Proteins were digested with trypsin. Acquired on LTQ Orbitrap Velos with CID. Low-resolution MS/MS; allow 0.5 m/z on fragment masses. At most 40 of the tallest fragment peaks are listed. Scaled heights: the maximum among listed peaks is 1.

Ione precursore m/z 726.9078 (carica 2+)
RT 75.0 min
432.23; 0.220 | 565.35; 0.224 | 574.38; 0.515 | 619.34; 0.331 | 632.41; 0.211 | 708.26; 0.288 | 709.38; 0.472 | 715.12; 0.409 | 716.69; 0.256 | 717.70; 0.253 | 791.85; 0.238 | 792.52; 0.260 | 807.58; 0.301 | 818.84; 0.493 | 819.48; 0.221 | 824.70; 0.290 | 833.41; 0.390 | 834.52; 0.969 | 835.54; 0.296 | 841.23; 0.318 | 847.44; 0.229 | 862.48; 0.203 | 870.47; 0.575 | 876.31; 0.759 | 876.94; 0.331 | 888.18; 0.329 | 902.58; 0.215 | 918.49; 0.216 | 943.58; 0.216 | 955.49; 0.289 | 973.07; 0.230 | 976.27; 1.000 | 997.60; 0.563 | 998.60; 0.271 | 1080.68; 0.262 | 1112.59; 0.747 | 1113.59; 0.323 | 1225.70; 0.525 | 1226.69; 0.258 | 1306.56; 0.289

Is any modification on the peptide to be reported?
Modifications to report: none.

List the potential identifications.
LNIDYIFSQVLK
Probability: 99%

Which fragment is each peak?
574.38 -> y5, 619.34 -> b5, 834.52 -> y7, 835.54 -> y7 13C, 862.48 -> b7-NH3, 997.60 -> y8, 998.60 -> y8 13C, 1112.59 -> y9, 1113.59 -> y9 13C, 1225.70 -> y10, 1226.69 -> y10 13C

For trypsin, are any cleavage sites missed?
No site was missed.